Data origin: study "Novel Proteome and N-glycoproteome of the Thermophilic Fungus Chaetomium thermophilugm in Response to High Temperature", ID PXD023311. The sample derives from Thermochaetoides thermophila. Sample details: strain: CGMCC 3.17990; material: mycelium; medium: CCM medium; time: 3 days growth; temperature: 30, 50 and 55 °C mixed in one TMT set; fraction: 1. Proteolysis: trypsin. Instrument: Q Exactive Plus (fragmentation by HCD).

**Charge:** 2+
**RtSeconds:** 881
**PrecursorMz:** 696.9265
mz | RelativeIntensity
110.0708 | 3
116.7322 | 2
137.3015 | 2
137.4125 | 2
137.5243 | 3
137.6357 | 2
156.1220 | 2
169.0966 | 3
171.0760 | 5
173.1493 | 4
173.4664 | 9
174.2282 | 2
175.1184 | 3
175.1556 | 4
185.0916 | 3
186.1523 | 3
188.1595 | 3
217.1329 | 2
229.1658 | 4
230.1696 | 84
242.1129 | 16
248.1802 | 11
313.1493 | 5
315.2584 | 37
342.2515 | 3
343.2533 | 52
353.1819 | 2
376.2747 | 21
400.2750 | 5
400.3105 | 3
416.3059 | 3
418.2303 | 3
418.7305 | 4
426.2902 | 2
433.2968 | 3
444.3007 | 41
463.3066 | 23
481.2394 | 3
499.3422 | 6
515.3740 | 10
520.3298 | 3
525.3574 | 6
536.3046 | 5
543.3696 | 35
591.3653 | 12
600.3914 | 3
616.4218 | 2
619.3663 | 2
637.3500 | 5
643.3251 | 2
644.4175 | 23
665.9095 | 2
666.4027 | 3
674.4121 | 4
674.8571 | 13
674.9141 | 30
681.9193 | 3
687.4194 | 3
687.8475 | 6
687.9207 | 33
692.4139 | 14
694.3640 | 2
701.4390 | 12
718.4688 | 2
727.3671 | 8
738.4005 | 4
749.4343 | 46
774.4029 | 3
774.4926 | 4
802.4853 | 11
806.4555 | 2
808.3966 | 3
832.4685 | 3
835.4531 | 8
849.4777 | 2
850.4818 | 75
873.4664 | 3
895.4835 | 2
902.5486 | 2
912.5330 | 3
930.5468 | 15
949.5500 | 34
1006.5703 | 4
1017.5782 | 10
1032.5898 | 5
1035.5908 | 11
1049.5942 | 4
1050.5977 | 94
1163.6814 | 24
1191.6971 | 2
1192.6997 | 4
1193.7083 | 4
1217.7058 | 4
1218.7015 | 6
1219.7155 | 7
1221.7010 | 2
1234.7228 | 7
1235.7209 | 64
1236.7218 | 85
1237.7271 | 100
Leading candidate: (tmt)-ITVTGTQSK(tmt) (prob. 0.99)
Modified residues: a TMT 6/10/11-plex tag on the N-terminus and a TMT 6/10/11-plex tag on K9; Matched intensity: 55%; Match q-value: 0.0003; Protein: Uncharacterized protein (CTHT_0003710, G0RZP6); Neutral mass: 1391.838 Da; Stretches of unproven order: none
Annotation: tag ion at 230.1696; a1 at 315.2584; b1 at 343.2533; y1 at 376.2747; a2 at 416.3059; b2-H2O at 426.2902; b2 at 444.3007; y2 at 463.3066; a3 at 515.3740; b3-H2O at 525.3574; b3 at 543.3696; y3 at 591.3653; a4 at 616.4218; b4 at 644.4175; precursor-H2O++ at 687.9207; y4 at 692.4139; b5 at 701.4390; y5 at 749.4343; a6 at 774.4926; b6 at 802.4853; y6-H2O at 832.4685; y6 at 850.4818; a7 at 902.5486; b7-H2O at 912.5330; b7 at 930.5468; y7 at 949.5500; b8 at 1017.5782; y8-H2O at 1032.5898; y8 at 1050.5977
Looks chimeric with: (tmt)-GC(cam)EVVVSGK(tmt), charge 2, m/z 696.90; its peaks: y2 at 433.2968; y3 at 520.3298; y5 at 718.4688; b5 at 774.4029; b6 at 873.4664